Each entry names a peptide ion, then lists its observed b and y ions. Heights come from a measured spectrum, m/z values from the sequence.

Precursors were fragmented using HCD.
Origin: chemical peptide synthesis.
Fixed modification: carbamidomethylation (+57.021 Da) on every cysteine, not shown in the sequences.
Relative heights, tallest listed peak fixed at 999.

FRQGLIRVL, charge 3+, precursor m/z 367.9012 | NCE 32
132.102 (80) (y1); 216.621 (20) (b3(2+)); 231.170 (30) (y2); 245.132 (50) (b4(2+)); 250.681 (20) (y4(2+))
304.177 (160) (b2); 387.271 (549) (y3); 432.235 (70) (b3); 436.267 (100) (b7(2+)); 477.814 (160) (y8(2+))
489.257 (500) (b4); 500.355 (999) (y4); 602.341 (100) (b5); 613.440 (70) (y5); 670.461 (60) (y6)
715.425 (20) (b6)

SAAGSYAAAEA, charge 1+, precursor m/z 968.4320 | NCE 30
230.114 (235) (b3); 287.135 (500) (b4); 374.167 (646) (b5); 537.230 (646) (b6); 608.267 (999) (b7)
679.305 (911) (b8); 750.342 (676) (b9); 879.384 (411) (b10)

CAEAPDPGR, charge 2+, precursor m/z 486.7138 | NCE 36
175.119 (100) (y1); 232.075 (190) (b2); 271.140 (30) (y5(2+)); 329.193 (999) (y3); 361.118 (220) (b3)
432.155 (10) (b4); 444.220 (10) (y4); 541.273 (100) (y5); 612.310 (100) (y6); 741.353 (100) (y7)
812.390 (40) (y8)

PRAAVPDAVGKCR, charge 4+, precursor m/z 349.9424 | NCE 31
163.103 (30) (b3(2+)); 175.119 (90) (y1); 198.621 (140) (b4(2+)); 254.161 (120) (b2); 260.637 (50) (y4(2+))
301.489 (190) (y8(3+)); 310.171 (90) (y5(2+)); 325.198 (140) (b3); 335.150 (110) (y2); 345.689 (120) (y6(2+))
396.235 (999) (b4); 403.203 (200) (y7(2+)); 451.729 (330) (y8(2+)); 463.245 (50) (y3); 495.304 (170) (b5)
520.266 (529) (y4); 619.334 (140) (y5); 690.372 (170) (y6); 707.383 (10) (b7); 805.398 (190) (y7)

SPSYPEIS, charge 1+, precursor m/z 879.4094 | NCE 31
185.092 (210) (b2); 219.134 (140) (y2); 272.124 (410) (b3); 435.187 (170) (b4); 445.229 (999) (y4)
608.293 (170) (y5); 661.283 (150) (b6)